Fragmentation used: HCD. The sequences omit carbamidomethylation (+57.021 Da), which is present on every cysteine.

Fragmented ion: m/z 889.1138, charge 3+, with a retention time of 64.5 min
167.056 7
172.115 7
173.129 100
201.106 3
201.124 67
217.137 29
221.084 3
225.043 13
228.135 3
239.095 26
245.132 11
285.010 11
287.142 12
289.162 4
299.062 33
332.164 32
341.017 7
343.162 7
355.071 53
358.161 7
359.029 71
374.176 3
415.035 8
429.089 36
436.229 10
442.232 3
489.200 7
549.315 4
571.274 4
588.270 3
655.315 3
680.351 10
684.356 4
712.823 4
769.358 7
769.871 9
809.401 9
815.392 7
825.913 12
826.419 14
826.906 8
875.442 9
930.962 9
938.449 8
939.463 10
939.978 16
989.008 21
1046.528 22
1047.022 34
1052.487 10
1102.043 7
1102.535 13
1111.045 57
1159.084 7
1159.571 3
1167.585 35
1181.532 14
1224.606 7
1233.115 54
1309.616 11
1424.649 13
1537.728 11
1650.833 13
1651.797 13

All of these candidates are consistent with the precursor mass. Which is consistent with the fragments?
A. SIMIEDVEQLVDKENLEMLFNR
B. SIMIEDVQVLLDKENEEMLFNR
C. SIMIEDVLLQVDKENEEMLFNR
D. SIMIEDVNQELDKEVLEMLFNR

Option B. A count of matched b and y ions gives 14 for A, 25 for B, 21 for C and 13 for D.

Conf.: very high, 99%
Peak assignments:
173.13	a2
201.12	b2
1111.05	y18^2
1233.12	y20^2
1167.59	y19^2
1047.02	y17^2 M+1
332.16	b3
217.14	int(IM-CO)
1046.53	y17^2
989.01	y16^2
826.42	y13^2 M+1
1181.53	y9
1102.54	y18-NH3^2
1424.65	y11
1650.83	y13
825.91	y13^2
1309.62	y10
245.13	int(IM)
1537.73	y12
939.46	y15^2
436.23	y3
680.35	y5
1052.49	y8
930.96	y15-NH3^2
875.44	y14^2
809.40	y6
938.45	y7
1102.04	y18-H2O^2
343.16	int(DVQ)
769.36	y12^2
1224.61	y20-NH3^2
1159.08	y19-NH3^2
358.16	int(IED)
489.20	int(MIED)
549.32	y4
289.16	y2
712.82	y11^2
442.23	int(DVQV)
655.32	y10^2
374.18	int(MIE)
228.14	int(VQ)